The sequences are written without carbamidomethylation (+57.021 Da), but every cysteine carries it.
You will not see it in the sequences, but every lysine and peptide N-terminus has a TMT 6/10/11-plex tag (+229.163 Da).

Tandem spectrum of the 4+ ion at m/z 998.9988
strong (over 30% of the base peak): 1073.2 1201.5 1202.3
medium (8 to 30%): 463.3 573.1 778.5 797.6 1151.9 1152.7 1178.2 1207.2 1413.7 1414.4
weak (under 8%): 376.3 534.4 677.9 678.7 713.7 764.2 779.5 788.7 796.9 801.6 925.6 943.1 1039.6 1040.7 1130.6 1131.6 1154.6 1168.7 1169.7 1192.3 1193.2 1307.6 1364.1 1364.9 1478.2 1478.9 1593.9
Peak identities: 376.3 y1 | 463.3 y2 | 534.4 y3 | 778.5 y5 | 925.6 y6 | 1039.6 y7 | 1168.7 y8 | 796.9 y12++ | 573.1 b7++ | 677.9 b9++ | 713.7 b10++ | 764.2 b11++ | 1151.9 b18++ | 1201.5 b19++ | 1413.7 b23++ | 1192.3 b19-H2O++ | 779.5 y5 13C | 1040.7 y7 13C | 1169.7 y8 13C
Candidate: QSVDGKAPLATGEDDDDEVPDLVENFDEASK
Assignment confidence: 0.99
Modified residues: only the fixed ones
Precursor error: +0.8 ppm
Matched intensity: 52%
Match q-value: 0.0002
Protein match: Transcription factor BTF3 (BTF3, P20290)
Location: 172-202
Taxon: Homo sapiens
Neutral mass: 3991.966 Da
Stretches of unproven order: Q1-A7, P8-L9, G12-E18, P20-V23, D27-E28

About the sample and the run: Sample: Homo sapiens. The peptides result from digestion with trypsin. Acquisition details: instrument Orbitrap Fusion Lumos, fragmentation CID. Fragment tolerance: 0.5 m/z.